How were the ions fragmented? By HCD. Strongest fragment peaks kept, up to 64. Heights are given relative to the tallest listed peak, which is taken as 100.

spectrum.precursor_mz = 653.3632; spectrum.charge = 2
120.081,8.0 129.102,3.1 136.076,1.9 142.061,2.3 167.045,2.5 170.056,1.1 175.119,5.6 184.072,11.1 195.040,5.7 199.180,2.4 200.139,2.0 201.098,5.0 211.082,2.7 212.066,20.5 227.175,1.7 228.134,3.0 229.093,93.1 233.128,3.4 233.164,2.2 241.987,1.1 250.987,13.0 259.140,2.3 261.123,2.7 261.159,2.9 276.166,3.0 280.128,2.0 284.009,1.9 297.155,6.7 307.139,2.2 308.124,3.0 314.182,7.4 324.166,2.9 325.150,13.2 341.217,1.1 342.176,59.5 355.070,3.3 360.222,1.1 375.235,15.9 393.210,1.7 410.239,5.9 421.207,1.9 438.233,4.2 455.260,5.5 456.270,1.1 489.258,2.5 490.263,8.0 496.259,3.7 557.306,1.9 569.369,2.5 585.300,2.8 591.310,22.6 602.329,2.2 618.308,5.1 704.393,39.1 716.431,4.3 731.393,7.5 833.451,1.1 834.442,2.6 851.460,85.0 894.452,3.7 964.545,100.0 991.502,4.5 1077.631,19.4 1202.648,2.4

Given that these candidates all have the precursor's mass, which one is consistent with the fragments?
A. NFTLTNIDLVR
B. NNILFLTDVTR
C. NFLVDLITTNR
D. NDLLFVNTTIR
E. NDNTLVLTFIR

B fits best. b and y ions with a match: 1 for A, 13 for B, 1 for C, 1 for D and 1 for E.

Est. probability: 0.99
Assigned peaks:
  120.08 imm F
  175.12 y1
  199.18 int(IL-28)
  200.14 int(NI-28)
  201.10 a2
  211.08 b2-18
  212.07 b2-17
  227.18 int(IL)
  228.13 int(NI)
  229.09 b2
  233.16 int(LF-28)
  259.14 y2-17
  261.16 int(LF)
  276.17 y2
  314.18 a3
  324.17 b3-18
  325.15 b3-17
  341.22 int(NIL)
  342.18 b3
  375.24 y3
  438.23 b4-17
  455.26 b4
  490.26 y4
  585.30 b5-17
  591.31 y5
  602.33 b5
  704.39 y6
  833.45 y7-18
  834.44 y7-17
  851.46 y7
  964.55 y8
  1077.63 y9